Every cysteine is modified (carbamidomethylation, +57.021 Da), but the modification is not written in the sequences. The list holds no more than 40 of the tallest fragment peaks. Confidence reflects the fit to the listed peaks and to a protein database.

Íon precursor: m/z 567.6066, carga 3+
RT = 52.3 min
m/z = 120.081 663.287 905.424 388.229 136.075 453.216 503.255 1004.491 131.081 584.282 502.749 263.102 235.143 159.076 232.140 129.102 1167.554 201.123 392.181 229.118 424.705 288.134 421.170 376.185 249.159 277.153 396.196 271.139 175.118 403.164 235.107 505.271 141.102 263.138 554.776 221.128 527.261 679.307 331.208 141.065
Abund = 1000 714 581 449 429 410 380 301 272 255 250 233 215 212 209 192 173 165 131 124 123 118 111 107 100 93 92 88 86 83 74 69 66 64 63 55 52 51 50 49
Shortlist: {"GTFDIYVK[GG]CDGVGR": "99%"}
Mods: a diglycine remnant of ubiquitin on K8; Molecular formula: C73H113N21O24S; Monoisotopic mass: 1699.7988 Da; Error: -0.5 ppm; Backbone bonds with an ion: 11 of 13; Source protein: cAMP-dependent protein kinase type II-beta regulatory subunit (Prkar2b, P31324); Position in protein: 195-208; Measured neutral mass: 1699.798 Da; Residues whose order the peaks leave open: G1-T2, F3-D4
Fragment ions: 120.081 [Imm-F]; 131.081 [a2]; 136.075 [Imm-Y]; 141.065 [b2-H2O]; 159.076 [b2]; 175.118 [y1]; 201.123 [internal DI-CO]; 229.118 [internal DI]; 232.140 [y2]; 235.107 [internal FD-CO]; 235.143 [internal YV-CO]; 249.159 [internal IY-CO]; 263.102 [internal FD]; 263.138 [internal YV]; 277.153 [internal IY]; 288.134 [b3-H2O]; 331.208 [y3]; 376.185 [internal FDI]; 388.229 [y4]; 392.181 [internal DIY]; 403.164 [b4-H2O]; 421.170 [b4]; 453.216 [y7^2]; 502.749 [y8^2]; 503.255 [y5]; 584.282 [y9^2]; 663.287 [y6]; 679.307 [b6-H2O]; 905.424 [y7]; 1004.491 [y8]; 1167.554 [y9]

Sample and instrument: The sample was prepared from Mus musculus. Recorded for this sample: material: macrophages; treatment: lipopolysaccharide; extract: K-ε-GG ubiquitin remnant peptide enrichment. The proteins underwent trypsin digestion. Spectra were recorded on Q Exactive using HCD fragmentation.